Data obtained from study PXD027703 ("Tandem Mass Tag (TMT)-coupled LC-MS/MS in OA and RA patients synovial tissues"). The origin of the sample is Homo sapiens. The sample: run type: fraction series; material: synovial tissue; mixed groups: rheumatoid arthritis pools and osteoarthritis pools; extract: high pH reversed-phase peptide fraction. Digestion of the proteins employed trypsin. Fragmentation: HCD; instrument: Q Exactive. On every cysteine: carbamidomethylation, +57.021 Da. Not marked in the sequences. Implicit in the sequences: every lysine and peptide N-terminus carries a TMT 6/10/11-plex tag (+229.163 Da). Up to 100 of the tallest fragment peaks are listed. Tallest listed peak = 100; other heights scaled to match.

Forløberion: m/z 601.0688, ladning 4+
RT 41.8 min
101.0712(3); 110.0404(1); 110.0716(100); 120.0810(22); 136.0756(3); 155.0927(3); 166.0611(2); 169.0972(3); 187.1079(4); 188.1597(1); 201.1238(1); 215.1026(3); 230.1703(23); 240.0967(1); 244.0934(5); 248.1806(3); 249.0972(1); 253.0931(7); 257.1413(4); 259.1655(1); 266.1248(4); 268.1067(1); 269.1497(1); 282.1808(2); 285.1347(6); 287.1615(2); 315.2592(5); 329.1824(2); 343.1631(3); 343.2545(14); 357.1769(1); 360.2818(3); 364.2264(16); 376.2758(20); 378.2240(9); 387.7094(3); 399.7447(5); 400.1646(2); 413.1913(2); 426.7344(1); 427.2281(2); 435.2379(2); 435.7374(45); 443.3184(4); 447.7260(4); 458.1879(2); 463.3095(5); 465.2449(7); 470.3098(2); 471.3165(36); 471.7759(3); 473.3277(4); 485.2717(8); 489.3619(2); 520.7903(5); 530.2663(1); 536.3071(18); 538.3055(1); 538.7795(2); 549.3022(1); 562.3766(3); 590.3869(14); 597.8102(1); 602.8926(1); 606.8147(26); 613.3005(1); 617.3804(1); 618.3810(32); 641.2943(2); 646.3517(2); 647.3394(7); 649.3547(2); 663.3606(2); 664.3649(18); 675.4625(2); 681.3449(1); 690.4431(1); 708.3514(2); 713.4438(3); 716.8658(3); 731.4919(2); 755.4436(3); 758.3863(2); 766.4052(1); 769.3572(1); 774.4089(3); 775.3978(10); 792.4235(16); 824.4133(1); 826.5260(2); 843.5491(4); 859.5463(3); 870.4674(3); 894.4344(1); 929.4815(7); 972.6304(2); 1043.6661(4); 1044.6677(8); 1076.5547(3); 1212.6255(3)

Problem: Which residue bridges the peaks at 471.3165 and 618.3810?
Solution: Here the gap is 147.0645, a match for phenylalanine (F) with its residue mass of 147.0684.

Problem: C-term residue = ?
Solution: Lysine [K].

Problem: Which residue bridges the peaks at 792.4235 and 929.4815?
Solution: A gap of 137.0580 fits histidine (H), residue mass 137.0589.

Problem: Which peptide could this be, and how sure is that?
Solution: LQFHDVAGDIFHQQCK
How sure: 0.99

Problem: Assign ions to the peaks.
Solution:
- y1, 376.28
- y2, 536.31
- y3, 664.36
- y4, 792.42
- y5, 929.48
- y5 2+, 465.24
- y6, 1076.55
- y6 2+, 538.78
- y9 2+, 681.34
- y10 2+, 716.87
- y11 2+, 766.41
- b1, 343.25
- b2, 471.32
- b3, 618.38
- b4, 755.44
- b4 2+, 378.22
- b5, 870.47
- b5 2+, 435.74
- b6 2+, 485.27
- b7 2+, 520.79
- b8 2+, 549.30
- b9, 1212.63
- b9 2+, 606.81
- b10 2+, 663.36
- y3-H2O, 646.35
- y3-NH3, 647.34
- y4-H2O, 774.41
- y4-NH3, 775.40
- y6-NH3 2+, 530.27
- y10-NH3 2+, 708.35
- b5-H2O 2+, 426.73
- b5-NH3 2+, 427.23
- b9-H2O 2+, 597.81
- a1, 315.26
- a2, 443.32
- a3, 590.39
- DV-CO internal, 187.11
- DV internal, 215.10
- AGD internal, 244.09
- HD internal, 253.09
- FH-CO internal, 257.14
- HQ internal, 266.12
- FH internal, 285.13
- DVAG internal, 343.16
- AGDI internal, 357.18
- FHD internal, 400.16
- QFH internal, 413.19
- imm Q, 101.07
- imm H, 110.07
- imm F, 120.08
- tag ion, 230.17

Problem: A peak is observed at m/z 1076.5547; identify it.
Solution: The signal at m/z 1076.5547 corresponds to y6, namely the last 6 residues (FHQQCK), charge 1+.

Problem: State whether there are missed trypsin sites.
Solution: No.

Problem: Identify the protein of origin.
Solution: Glucose-6-phosphate 1-dehydrogenase (G6PD, P11413), residues 371 to 386.